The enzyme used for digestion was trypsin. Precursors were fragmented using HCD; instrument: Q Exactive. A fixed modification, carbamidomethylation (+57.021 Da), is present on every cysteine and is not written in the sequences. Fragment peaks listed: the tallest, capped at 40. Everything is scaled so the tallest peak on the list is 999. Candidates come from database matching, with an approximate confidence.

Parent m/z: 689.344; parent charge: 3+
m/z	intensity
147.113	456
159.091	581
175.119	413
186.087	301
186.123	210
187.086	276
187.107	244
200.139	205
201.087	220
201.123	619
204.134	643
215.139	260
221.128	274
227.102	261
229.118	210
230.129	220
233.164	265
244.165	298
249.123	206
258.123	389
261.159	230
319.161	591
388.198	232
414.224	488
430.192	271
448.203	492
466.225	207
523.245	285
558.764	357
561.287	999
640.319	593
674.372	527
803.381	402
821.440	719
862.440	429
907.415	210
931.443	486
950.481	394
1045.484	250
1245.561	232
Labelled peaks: 147.113 = y1 +K, 204.134 = y2 +G, 319.161 = y3 +D, 448.203 = y4 +E, 561.287 = y5 +L, 674.372 = y6 +I, 821.440 = y7 +F, 950.481 = y8 +E, 258.123 = b2 +AW, 414.224 = b3 +R, 640.319 = b5 +PE, 803.381 = b6 +Y, 931.443 = b7 +Q, 466.225 = b7²⁺, 1045.484 = b8 +N, 523.245 = b8²⁺, 558.764 = b9²⁺ +A, 1245.561 = b10 +E, 186.123 = y2-H2O, 187.107 = y2-NH3, 430.192 = y4-H2O, 230.129 = a2, 186.087 = internal-NA, 201.087 = internal-AE, 227.102 = internal-PE, 233.164 = internal-FI-CO, 261.159 = internal-FI, 159.091 = imm W
Leading candidate: AWRPEYQNAEFILEDGK
How sure: 90%
Formula: C94H136N24O29; Monoisotopic mass: 2064.9905 Da; Cleavages seen: 14 of 16; Observed mass: 2065.010 Da